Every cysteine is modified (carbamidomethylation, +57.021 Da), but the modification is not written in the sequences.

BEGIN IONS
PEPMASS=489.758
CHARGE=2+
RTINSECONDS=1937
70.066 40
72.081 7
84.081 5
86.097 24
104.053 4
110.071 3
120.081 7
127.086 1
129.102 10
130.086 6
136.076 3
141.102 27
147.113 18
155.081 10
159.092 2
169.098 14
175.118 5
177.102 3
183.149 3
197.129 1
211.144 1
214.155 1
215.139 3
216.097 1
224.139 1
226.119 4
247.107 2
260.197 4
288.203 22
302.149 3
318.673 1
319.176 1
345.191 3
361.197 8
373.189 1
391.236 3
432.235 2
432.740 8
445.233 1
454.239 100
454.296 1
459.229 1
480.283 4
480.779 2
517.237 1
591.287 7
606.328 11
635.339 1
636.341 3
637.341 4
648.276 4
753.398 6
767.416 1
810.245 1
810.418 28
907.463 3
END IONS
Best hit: APGFSQMLK
Certainty: very high
Modified residues: none
Molecular formula: C44H71N11O12S
Calculated mass: 977.5004 Da
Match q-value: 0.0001
Protein match: T-complex protein 1 subunit theta (PSYICH_LOCUS4085, A0A9P0CHY5)
Protein positions: 8-16
Organism: Psylliodes chrysocephalus
Order not shown by the fragments: S5-Q6
Peak annotations: 147.113 y1 +K, 260.197 y2 +L, 391.236 y3 +M, 606.328 y5 +SQ, 753.398 y6 +F, 810.418 y7 +G, 907.463 y8 +P, 454.239 y8++, 169.098 b2 +AP, 226.119 b3 +G, 373.189 b4 +F, 129.102 y1-H2O, 130.086 y1-NH3, 445.233 y8-H2O++, 141.102 a2, 345.191 a4, 127.086 PG-CO internal, 155.081 PG internal, 216.097 SQ internal, 302.149 PGF internal, 517.237 PGFSQ internal, 648.276 PGFSQM internal, 70.066 immonium P, 84.081 immonium K-NH3, 86.097 immonium L/I, 104.053 immonium M, 120.081 immonium F

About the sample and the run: The sample material stems from Psylliodes chrysocephalus. The proteins had been digested by trypsin. Precursors were fragmented using HCD; instrument: Q Exactive.